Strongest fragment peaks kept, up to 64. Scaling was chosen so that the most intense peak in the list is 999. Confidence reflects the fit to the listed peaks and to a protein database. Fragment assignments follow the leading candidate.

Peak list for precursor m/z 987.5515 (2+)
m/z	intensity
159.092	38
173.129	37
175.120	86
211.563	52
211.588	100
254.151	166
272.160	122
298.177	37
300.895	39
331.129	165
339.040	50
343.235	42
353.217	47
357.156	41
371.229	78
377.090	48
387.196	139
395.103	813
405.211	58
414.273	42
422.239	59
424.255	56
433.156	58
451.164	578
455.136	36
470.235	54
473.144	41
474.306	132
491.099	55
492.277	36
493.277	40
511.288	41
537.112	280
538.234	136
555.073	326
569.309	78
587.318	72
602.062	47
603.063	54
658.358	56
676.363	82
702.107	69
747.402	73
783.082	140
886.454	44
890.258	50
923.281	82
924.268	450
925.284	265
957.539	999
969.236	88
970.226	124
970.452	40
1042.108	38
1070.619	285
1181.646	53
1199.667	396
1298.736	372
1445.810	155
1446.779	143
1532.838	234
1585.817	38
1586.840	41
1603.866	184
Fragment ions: y1 +R 175.120; y4 +VSL 474.306; y7 +ASD 747.402; y9 +PL 957.539; y10 +L 1070.619; y11 +E 1199.667; y13 +FV 1445.810; y14 +S 1532.838; y15 +A 1603.866; b3 +ASI 272.160; b4 +V 371.229; b7 +ASF 676.363; b13 1298.736; y11-18 1181.646; y15-17 1586.840; b3-18 254.151; b4-18 353.217; b5-18 424.255; b6-18 511.288; b7-18 658.358; b9-18 886.454; a4 343.235
Ranked matches: {"ASIVASFVELPLASDVSLR": "very high"}
Mods: none; Formula: C89H148N22O28; Precursor mass error: +2.6 ppm; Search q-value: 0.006; From protein: Endoglin (Eng, A0A8C2MBV1); Neutral mass: 1973.088 Da; Termini: one end was not made by the enzyme; Order not fixed by the main ion series: A1-I3, P11-L12, S14-D15, V16-L18

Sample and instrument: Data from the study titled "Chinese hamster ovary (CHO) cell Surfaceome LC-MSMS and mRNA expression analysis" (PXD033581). Biological source: Cricetulus griseus. Experimental condition: strain: CHO cells; material: cells; extract: cell surface capture N-glycopeptides (biotin hydrazide, streptavidin, PNGaseF release). Proteolysis: trypsin. Spectra from Q Exactive HF-X.